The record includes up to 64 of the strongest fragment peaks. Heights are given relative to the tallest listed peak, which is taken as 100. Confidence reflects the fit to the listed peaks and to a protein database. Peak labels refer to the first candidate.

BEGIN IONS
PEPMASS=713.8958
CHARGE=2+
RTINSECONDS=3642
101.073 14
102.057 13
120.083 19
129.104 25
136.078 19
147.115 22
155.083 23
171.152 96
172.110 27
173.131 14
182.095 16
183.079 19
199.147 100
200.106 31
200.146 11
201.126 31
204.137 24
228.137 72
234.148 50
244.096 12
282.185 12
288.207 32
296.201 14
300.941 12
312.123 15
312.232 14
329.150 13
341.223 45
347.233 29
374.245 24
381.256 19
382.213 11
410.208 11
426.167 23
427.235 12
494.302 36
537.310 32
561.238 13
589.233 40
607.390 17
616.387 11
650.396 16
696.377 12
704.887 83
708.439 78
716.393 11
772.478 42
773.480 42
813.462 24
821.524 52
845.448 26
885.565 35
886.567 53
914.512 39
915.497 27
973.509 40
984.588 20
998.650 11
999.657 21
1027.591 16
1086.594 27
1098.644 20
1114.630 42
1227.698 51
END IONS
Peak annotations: 147.115 y1 +K; 234.148 y2 +S; 347.233 y3 +L; 494.302 y4 +F; 607.390 y5 +L; 708.439 y6 +T; 821.524 y7 +I; 984.588 y8 +Y; 1098.644 y9 +N; 200.106 b2 +QA; 329.150 b3 +E; 129.104 y1-H2O; 182.095 b2-H2O; 183.079 b2-NH3; 312.123 b3-NH3; 426.167 b4-NH3; 589.233 b5-NH3; 101.073 a1; 172.110 a2; 704.887 prec-H2O 2+; 102.057 E immonium; 120.083 F immonium; 136.078 Y immonium
First choice: QAENYITLFLSK, high
Elemental formula: C66H103N15O20 | Precursor error: +18.7 ppm | Explained intensity: 37% | Bonds covered: 10 of 11 | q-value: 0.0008 | Observed mass: 1425.777 Da | Stretches of unproven order: Q1-A2
Another precursor seems to contribute: VVISLTYIYGIGK, 2+, precursor 713.43. Ions: 199.147 b2; 204.137 y2; 312.232 b3; 374.245 y4; 537.310 y5; 650.396 y6; 813.462 y7; 914.512 y8; 1027.591 y9; 1114.630 y10

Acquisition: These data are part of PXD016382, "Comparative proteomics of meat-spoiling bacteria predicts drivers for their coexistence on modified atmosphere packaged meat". Digested with trypsin. Acquisition details: instrument Q Exactive HF-X, fragmentation HCD.